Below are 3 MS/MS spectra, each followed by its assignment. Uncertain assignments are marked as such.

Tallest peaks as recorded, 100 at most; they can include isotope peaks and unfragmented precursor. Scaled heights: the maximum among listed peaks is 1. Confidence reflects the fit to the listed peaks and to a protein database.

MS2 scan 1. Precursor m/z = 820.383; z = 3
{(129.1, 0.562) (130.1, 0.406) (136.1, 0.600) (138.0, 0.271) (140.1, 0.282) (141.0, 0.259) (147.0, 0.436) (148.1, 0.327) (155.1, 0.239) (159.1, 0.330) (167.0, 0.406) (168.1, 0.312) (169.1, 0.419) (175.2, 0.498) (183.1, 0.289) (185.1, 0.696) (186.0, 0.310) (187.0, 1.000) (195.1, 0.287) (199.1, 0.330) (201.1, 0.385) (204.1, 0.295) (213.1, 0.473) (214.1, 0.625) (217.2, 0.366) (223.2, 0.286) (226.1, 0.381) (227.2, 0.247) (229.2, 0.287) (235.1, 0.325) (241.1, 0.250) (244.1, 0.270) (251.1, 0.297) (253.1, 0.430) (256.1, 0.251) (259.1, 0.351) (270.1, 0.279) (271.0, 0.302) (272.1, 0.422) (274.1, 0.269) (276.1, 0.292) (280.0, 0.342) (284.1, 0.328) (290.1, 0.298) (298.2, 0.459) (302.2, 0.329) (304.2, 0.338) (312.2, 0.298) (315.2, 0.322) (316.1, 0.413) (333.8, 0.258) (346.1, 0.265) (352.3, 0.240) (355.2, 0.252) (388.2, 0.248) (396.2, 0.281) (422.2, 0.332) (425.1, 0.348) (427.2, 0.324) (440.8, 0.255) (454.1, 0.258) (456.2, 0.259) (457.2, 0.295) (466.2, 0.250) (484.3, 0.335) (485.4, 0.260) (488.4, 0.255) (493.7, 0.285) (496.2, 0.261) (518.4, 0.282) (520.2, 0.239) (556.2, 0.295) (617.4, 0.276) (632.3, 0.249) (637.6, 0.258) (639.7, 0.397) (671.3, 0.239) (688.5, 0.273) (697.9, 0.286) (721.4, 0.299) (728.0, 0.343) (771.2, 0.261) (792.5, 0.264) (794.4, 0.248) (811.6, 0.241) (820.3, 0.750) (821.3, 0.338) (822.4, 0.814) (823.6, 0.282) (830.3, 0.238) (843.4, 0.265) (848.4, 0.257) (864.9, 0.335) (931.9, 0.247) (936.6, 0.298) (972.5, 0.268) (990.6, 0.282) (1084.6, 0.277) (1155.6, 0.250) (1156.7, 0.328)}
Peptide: unknown

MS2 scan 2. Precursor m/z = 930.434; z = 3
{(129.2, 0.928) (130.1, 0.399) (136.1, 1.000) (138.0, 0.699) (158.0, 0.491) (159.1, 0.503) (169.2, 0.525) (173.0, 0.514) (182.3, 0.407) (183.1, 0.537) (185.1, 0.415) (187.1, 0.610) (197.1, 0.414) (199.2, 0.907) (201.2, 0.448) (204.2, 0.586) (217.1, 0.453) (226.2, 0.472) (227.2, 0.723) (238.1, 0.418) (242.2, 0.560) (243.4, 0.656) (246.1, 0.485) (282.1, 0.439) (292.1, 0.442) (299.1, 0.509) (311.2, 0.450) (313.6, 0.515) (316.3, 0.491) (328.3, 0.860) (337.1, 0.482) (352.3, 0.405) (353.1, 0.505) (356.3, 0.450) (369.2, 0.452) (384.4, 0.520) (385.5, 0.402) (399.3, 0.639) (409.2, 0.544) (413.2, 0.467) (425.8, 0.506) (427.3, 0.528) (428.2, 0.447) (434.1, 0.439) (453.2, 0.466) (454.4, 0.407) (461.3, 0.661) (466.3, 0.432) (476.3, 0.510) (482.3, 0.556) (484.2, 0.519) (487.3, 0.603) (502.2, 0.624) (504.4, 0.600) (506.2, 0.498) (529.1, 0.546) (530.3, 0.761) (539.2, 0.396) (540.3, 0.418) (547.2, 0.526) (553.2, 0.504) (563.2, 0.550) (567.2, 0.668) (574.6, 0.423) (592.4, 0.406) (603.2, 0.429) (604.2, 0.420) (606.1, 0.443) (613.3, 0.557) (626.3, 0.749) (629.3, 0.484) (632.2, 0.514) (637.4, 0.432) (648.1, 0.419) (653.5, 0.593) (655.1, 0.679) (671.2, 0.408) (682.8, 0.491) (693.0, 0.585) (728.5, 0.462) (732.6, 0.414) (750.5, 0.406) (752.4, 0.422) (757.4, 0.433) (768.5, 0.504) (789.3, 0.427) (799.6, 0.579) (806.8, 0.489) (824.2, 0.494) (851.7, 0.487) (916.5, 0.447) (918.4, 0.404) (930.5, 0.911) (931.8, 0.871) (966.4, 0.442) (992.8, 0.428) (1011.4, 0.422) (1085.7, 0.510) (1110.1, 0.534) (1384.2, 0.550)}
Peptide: none found

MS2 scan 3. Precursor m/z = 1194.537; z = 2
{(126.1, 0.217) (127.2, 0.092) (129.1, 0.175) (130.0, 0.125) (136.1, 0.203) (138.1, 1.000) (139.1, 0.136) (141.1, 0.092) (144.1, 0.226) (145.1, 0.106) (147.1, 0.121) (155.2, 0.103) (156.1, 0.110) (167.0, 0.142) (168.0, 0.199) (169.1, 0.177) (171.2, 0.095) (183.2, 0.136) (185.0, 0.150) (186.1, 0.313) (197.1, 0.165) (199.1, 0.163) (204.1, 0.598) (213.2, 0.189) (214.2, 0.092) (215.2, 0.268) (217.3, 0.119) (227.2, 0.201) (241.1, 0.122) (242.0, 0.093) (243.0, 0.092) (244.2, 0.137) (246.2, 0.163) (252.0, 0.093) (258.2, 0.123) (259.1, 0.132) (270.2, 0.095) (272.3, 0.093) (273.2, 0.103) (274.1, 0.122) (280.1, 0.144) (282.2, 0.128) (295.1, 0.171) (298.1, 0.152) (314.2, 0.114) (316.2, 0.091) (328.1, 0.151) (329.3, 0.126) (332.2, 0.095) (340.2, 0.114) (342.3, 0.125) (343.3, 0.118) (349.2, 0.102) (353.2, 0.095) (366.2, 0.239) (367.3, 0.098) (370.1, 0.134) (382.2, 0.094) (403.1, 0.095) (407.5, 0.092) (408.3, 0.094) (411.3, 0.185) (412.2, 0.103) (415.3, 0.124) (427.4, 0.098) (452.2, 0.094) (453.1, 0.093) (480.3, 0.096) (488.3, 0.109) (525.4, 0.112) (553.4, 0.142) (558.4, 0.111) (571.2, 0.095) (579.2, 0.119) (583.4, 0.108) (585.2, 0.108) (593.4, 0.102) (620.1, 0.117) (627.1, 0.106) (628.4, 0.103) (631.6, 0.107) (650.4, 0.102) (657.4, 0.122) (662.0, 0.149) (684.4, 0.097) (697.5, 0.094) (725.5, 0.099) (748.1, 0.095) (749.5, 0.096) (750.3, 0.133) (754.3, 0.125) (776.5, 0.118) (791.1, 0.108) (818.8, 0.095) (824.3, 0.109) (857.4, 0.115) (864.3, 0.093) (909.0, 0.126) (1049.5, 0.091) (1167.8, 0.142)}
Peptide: none found

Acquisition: Sample organism: Mus musculus. Acquisition was done on Orbitrap Fusion Lumos. Expect fragment mass errors of up to 0.5 m/z.